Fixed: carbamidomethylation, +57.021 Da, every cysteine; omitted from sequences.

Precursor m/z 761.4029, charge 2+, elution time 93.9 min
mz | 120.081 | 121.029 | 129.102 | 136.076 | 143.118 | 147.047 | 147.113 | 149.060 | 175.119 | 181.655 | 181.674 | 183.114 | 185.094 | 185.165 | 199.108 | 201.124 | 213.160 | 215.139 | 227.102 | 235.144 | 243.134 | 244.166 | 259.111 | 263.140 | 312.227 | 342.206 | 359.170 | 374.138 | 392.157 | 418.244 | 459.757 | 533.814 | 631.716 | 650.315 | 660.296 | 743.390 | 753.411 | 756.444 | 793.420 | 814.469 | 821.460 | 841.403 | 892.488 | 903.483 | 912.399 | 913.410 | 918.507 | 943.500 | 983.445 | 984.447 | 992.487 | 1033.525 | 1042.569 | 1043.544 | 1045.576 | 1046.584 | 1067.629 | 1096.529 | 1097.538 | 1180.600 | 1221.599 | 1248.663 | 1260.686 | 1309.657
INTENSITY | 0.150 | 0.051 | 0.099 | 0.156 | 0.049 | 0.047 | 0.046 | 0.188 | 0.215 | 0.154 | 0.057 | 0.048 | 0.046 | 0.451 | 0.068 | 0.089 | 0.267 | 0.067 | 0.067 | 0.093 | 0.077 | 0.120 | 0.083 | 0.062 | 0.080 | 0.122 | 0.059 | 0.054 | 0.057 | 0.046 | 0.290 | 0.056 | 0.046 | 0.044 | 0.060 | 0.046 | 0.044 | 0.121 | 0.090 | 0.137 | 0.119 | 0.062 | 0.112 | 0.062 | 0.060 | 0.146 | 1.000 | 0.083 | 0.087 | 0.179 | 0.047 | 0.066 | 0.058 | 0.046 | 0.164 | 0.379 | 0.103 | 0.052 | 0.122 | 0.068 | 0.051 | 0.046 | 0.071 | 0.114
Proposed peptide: VIEFDPPTTLAYR
Match probability: 99%
Modifications: none; Theoretical neutral mass: 1520.7875 Da; Mass error: +2.5 ppm; Bonds covered: 6 of 12; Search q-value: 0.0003; Source protein: Cyclase (Rv3076, I6X666); Protein positions: 72-84; Organism: Mycobacterium tuberculosis; Neutral mass: 1520.791 Da; Order taken from the database: V1-I2, P7-Y12
Annotated peaks: 918.507 is y(8); 185.165 is a(2); 459.757 is y(8)++; 213.160 is b(2); 175.119 is y(1); 136.076 is immonium Y; 120.081 is immonium F; 342.206 is b(3); 821.460 is y(7); 1309.657 is y(11); 243.134 is IE internal; 199.108 is PT internal; 1180.600 is y(10); 215.139 is TL internal; 1033.525 is y(9)

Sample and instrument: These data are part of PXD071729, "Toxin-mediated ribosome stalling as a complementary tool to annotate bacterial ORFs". Taxon: Mycobacterium tuberculosis H37Rv. Digestion of the proteins employed trypsin. The instrument was Orbitrap Eclipse.